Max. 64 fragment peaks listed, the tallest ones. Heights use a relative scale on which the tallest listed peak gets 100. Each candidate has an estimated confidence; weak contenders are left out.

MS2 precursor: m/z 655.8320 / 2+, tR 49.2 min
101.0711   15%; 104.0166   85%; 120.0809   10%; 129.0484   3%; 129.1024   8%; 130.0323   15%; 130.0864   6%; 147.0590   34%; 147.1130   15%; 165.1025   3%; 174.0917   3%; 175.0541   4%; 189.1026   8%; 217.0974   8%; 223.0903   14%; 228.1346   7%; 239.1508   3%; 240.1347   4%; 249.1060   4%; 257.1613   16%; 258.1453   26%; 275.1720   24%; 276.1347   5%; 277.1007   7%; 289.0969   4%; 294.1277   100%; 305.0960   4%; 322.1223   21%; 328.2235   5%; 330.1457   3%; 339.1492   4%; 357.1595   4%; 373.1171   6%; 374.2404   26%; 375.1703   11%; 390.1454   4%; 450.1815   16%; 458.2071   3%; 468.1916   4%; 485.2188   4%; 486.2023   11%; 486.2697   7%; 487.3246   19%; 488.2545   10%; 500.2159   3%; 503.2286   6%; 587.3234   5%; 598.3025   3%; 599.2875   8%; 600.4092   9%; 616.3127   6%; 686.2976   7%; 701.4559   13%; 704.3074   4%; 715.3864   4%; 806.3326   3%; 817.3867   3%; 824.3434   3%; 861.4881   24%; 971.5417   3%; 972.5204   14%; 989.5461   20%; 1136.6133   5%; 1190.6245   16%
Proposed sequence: C(pam)FQC(cam)TLLVQK, 0.90
Mods: propionamide on C1 and carbamidomethylation on C4
Calculated mass: 1309.6523 Da
Error: -2.1 ppm
Matched intensity: 66%
Cleavages seen: 9 of 9
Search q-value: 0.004
Protein match: Serine-repeat antigen protein 6 (SERA6, Q9TY96)
Position in protein: 334-343
Precursor neutral mass: 1309.649 Da
Order not shown by the fragments: none
Marked peaks:
101.07 imm Q
120.08 imm F
129.10 y1-H2O
130.09 y1-NH3
147.06 a1
147.11 y1
228.13 internal VQ
257.16 y2-H2O
258.15 y2-NH3
275.17 y2
276.13 internal FQ
289.10 internal QC(cam)
294.13 a2
322.12 b2
328.22 internal TLL
357.16 internal C(cam)TL-H2O
374.24 y3
375.17 internal C(cam)TL
390.15 internal QC(cam)T
450.18 b3
486.27 y8-H2O++
487.32 y4
488.25 internal C(cam)TLL
503.23 internal QC(cam)TL
600.41 y5
701.46 y6
806.33 b6-H2O
824.34 b6
861.49 y7
971.54 y8-H2O
972.52 y8-NH3
989.55 y8
1136.61 y9

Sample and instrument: Material from Plasmodium falciparum 3D7 was analysed. Conditions of this sample: material: schizonts (in human erythrocytes); extract: anti-HA immunoprecipitate, SDS-PAGE gel band; fraction: gel band A. Proteins were subjected to digestion with trypsin. Instrument: Orbitrap Fusion Lumos; fragmentation: HCD.